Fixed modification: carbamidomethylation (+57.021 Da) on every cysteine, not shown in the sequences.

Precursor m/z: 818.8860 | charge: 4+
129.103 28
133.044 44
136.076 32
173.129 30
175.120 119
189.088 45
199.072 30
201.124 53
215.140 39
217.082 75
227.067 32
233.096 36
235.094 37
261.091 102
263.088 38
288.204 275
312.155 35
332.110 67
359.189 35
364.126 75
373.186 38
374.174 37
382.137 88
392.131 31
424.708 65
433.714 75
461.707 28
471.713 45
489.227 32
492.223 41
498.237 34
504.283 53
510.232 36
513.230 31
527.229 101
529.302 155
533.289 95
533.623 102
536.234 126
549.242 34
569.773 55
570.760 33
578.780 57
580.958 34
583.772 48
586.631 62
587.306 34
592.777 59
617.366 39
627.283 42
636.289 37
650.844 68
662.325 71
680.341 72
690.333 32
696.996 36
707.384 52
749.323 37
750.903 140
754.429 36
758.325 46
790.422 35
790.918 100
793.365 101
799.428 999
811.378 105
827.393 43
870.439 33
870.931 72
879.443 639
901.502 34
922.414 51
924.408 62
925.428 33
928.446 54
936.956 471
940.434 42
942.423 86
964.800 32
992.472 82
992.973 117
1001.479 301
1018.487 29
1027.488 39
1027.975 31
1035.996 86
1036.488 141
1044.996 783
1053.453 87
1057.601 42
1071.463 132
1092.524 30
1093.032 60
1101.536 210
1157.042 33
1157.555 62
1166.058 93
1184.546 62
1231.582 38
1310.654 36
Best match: EDHKGLMMELSEDCPSIQDRFHLSEIR
Confidence in the match: confident, 99%
Lower-ranked matches: none
Mods: only the fixed ones
Calculated mass: 3271.5060 Da
Explained intensity: 87%
Backbone bonds with an ion: 20 of 26
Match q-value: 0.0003
Protein: Gamma-crystallin C (CRYGC, P07315)
Residues: 96-122
Species: Homo sapiens
Fragment annotation: 175.120 [y_1], 288.204 [y_2], 504.283 [y_4], 617.366 [y_5], 754.429 [y_6], 1057.601 [y_8], 529.302 [y_8^2], 650.844 [y_10^2], 707.384 [y_11^2], 750.903 [y_12^2], 799.428 [y_13^2], 533.289 [y_13^3], 879.443 [y_14^2], 586.631 [y_14^3], 936.956 [y_15^2], 1001.479 [y_16^2], 1044.996 [y_17^2], 696.996 [y_17^3], 1101.536 [y_18^2], 1166.058 [y_19^2], 1231.582 [y_20^2], 382.137 [b_3], 510.232 [b_4], 680.341 [b_6], 811.378 [b_7], 942.423 [b_8], 471.713 [b_8^2], 1071.463 [b_9], 536.234 [b_9^2], 1184.546 [b_10], 592.777 [b_10^2], 636.289 [b_11^2], 758.325 [b_13^2], 790.422 [y_13-18^2], 790.918 [y_13-17^2], 870.439 [y_14-18^2], 870.931 [y_14-17^2], 928.446 [y_15-17^2], 992.472 [y_16-18^2], 992.973 [y_16-17^2], 1035.996 [y_17-18^2], 1036.488 [y_17-17^2], 1092.524 [y_18-18^2], 1093.032 [y_18-17^2], 1157.555 [y_19-17^2], 227.067 [b_2-18], 364.126 [b_3-18], 492.223 [b_4-18], 549.242 [b_5-18], 662.325 [b_6-18], 793.365 [b_7-18], 924.408 [b_8-18], 1053.453 [b_9-18], 527.229 [b_9-18^2], 583.772 [b_10-18^2], 627.283 [b_11-18^2], 749.323 [b_13-18^2], 217.082 [a_2], 173.129 [int LS-28], 201.124 [int LS], 233.096 [int ME-28], 235.094 [int MM-28], 261.091 [int ME], 263.088 [int MM], 332.110 [int SED], 374.174 [int MEL], 392.131 [int MME], 133.044 [C(cam) immonium], 533.623 [y_13^3+i]

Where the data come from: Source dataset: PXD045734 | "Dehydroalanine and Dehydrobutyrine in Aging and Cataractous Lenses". Organism of origin: Homo sapiens. Conditions of this sample: material: lens fiber cells; extract: urea-insoluble fraction; lens region: inner nucleus. Digest: trypsin. Peptides were fragmented with HCD and the spectra were recorded on Q Exactive.